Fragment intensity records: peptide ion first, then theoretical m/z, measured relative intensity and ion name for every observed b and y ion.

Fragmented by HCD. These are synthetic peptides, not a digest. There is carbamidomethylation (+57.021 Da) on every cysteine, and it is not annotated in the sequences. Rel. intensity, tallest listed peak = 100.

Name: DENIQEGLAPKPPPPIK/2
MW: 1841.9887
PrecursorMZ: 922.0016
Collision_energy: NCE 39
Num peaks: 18
147.113 8 y1+
245.077 73 b2+
260.197 3 y2+
357.250 21 y3+
359.120 63 b3+
454.302 85 y4+
472.204 11 b4+
551.355 55 y5+
600.262 1 b5+
648.408 100 y6+
729.305 1 b6+
776.503 3 y7+
786.326 1 b7+
873.556 8 y8+
944.593 6 y9+
1057.677 1 y10+
1114.698 6 y11+
1243.741 2 y12+

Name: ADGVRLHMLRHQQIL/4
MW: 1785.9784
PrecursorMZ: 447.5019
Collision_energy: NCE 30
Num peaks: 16
132.102 74 y1+
187.071 35 b2+
244.093 3 b3+
245.186 17 y2+
375.206 17 b7++
429.568 3 b11+++
440.727 7 b8++
472.254 44 b12+++
514.941 100 b13+++
534.312 14 y13+++
572.654 12 y14+++
575.319 14 b10++
643.849 26 b11++
707.878 68 b12++
749.405 12 b7+
771.907 54 b13++

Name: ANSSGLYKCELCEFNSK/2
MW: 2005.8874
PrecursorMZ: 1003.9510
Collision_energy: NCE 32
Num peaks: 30
147.113 23 y1+
186.087 41 b2+
234.145 70 y2+
273.119 21 b3+
348.188 66 y3+
417.173 11 b5+
495.256 58 y4+
530.257 21 b6+
624.299 35 y5+
657.794 9 y10++
693.320 8 b7+
739.326 15 y11++
784.329 56 y6+
795.868 9 y12++
824.379 14 y13++
867.895 12 y14++
897.413 35 y7+
911.411 35 y15++
968.432 16 y16++
981.446 11 b9+
1026.456 23 y8+
1110.488 16 b10+
1186.487 100 y9+
1223.573 19 b11+
1314.582 79 y10+
1383.603 10 b12+
1477.645 63 y11+
1512.646 16 b13+
1590.729 9 y12+
1647.750 16 y13+

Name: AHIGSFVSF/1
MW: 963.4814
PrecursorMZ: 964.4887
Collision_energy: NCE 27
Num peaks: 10
209.103 63 b2+
253.118 3 y2+
322.187 62 b3+
379.209 17 b4+
466.241 22 b5+
613.309 51 b6+
712.378 100 b7+
756.393 20 y7+
799.410 30 b8+
893.452 9 y8+

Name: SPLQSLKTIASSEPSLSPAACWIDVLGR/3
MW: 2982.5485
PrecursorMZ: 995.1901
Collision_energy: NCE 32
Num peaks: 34
175.119 20 y1+
185.092 27 b2+
232.140 16 y2+
280.164 18 y5++
298.176 21 b3+
345.224 15 y3+
426.235 17 b4+
444.293 28 y4+
513.267 6 b5+
559.320 21 y5+
563.827 3 b11++
626.351 14 b6+
629.324 34 y11++
671.864 5 b13++
672.404 18 y6+
672.840 8 y12++
720.391 3 b14++
754.446 6 b7+
763.907 3 b15++
821.424 12 y15++
855.493 8 b8+
858.483 20 y7+
968.578 10 b9+
1018.514 22 y8+
1039.615 11 b10+
1089.551 21 y9+
1126.647 4 b11+
1160.588 13 y10+
1257.641 100 y11+
1342.721 20 b13+
1344.673 42 y12+
1457.757 6 y13+
1544.789 4 y14+
1641.842 14 y15+

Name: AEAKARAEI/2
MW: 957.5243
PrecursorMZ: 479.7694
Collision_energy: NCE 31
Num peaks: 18
132.102 6 y1+
201.087 59 b2+
272.124 6 b3+
314.182 7 b6++
344.211 14 y6++
349.701 1 b7++
379.730 68 y7++
400.219 6 b4+
414.222 15 b8++
444.251 14 y8++
488.283 9 y4+
559.320 82 y5+
627.357 13 b6+
687.415 48 y6+
698.394 2 b7+
758.452 100 y7+
827.437 6 b8+
887.495 8 y8+

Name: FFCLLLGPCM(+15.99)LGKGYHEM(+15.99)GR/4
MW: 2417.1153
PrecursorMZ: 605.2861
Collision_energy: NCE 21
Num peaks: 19
295.144 28 b2+
455.175 23 b3+
523.232 19 y13+++
525.743 3 y9++
542.239 100 y14+++
568.259 12 b4+
579.934 72 y15+++
582.285 4 y10++
617.629 47 y16+++
655.323 40 y17+++
681.343 15 b5+
708.667 96 y18+++
757.690 9 y19+++
784.344 7 y13++
794.427 17 b6+
812.855 19 y14++
851.448 4 b7+
869.397 11 y15++
925.939 7 y16++

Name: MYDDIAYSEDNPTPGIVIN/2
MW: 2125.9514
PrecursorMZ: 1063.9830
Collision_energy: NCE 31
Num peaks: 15
133.061 29 y1+
246.145 40 y2+
295.111 8 b2+
345.213 8 y3+
410.138 10 b3+
525.165 32 b4+
612.372 100 y6+
638.249 18 b5+
709.286 24 b6+
810.472 19 y8+
872.349 19 b7+
959.382 5 b8+
1203.451 7 b10+
1317.494 11 b11+
1414.547 4 b12+

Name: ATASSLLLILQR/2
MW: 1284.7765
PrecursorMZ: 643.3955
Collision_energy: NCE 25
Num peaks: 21
173.092 19 b2+
175.119 14 y1+
244.129 3 b3+
303.178 35 y2+
331.161 14 b4+
416.262 69 y3+
418.193 5 b5+
529.346 80 y4+
531.277 17 b6+
557.353 5 y10++
607.877 2 y11++
642.430 100 y5+
644.361 20 b7+
755.514 96 y6+
757.445 19 b8+
868.598 39 y7+
870.529 14 b9+
955.630 42 y8+
983.614 5 b10+
1042.662 39 y9+
1113.699 30 y10+

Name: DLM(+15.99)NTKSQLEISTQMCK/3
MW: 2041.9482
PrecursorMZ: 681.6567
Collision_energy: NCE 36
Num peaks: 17
147.113 23 y1+
229.118 26 b2+
307.143 70 y2+
376.154 15 b3+
438.184 46 y3+
524.261 4 b9++
566.242 19 y4+
591.244 15 b5+
667.290 38 y5+
754.322 100 y6+
806.371 5 b7+
867.406 61 y7+
934.430 17 b8+
996.449 29 y8+
1047.514 5 b9+
1109.533 6 y9+
1176.557 7 b10+